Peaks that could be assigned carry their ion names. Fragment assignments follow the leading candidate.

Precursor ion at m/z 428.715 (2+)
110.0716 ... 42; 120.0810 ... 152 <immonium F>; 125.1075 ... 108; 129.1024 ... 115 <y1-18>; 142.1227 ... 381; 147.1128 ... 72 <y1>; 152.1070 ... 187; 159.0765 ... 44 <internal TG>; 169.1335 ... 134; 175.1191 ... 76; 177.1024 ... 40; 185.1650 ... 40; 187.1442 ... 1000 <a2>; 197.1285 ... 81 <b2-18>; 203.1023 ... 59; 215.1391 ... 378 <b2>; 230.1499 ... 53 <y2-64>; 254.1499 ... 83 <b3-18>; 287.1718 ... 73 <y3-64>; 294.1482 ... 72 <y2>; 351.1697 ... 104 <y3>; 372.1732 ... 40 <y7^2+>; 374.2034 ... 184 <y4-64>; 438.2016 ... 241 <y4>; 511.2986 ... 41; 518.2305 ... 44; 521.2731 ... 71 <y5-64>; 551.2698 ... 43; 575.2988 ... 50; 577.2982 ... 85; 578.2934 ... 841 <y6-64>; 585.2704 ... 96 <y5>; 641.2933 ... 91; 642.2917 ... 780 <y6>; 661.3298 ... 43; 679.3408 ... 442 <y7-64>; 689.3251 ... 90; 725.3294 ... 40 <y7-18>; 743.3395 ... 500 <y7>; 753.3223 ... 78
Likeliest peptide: LTGFSGM[+15.9949]K
Confidence: near certain, 99%
Lower-ranked matches: none
Formula: C37H61N9O12S | Bond coverage: 7 of 7 | Protein's organism: Homo sapiens | Order not fixed by the main ion series: none

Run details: Species sampled: Homo sapiens. Conditions of this sample: method: Q Exactive, LC-MS/MS. The protein sample was treated with trypsin for digestion. Fragmentation technique: HCD.